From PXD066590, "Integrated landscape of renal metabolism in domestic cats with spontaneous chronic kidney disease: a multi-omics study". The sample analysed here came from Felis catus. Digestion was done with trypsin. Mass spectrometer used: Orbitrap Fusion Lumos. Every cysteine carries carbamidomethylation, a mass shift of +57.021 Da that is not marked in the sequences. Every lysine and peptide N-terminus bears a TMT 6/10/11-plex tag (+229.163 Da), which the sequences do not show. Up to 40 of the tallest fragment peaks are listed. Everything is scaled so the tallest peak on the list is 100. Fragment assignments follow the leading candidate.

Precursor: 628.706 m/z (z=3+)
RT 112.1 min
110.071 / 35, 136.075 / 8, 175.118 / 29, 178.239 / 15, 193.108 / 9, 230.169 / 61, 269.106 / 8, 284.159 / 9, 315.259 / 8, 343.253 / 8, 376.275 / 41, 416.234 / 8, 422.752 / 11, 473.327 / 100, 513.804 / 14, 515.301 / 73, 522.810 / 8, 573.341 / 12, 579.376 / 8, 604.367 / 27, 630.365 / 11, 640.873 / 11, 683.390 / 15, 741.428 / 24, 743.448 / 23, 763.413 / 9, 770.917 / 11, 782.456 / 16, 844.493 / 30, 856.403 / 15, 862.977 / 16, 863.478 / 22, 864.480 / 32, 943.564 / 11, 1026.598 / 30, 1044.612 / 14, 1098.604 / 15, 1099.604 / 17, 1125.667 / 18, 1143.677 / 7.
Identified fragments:
mz,ion
376.28,y1 +K
473.33,y2 +P
604.37,y3 +M
741.43,y4 +H
573.34,b3 +TIE
630.37,b4 +G
743.45,b5 +I
844.49,b6 +T
943.56,b7 +V
1044.61,b8 +T
1143.68,b9 +V
640.87,b10^2 +H
1026.60,b8-18
1125.67,b9-18
269.11,internal HM
110.07,H immonium
230.17,whole tag
Proposed sequence: TIEGITVTVHMPK (prob. 0.99)
Molecular formula: C79[13C]8H148N18[15N]2O23S | Theoretical neutral mass: 1883.0956 Da | Explained intensity: 55% | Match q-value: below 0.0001 | Taxon: Felis catus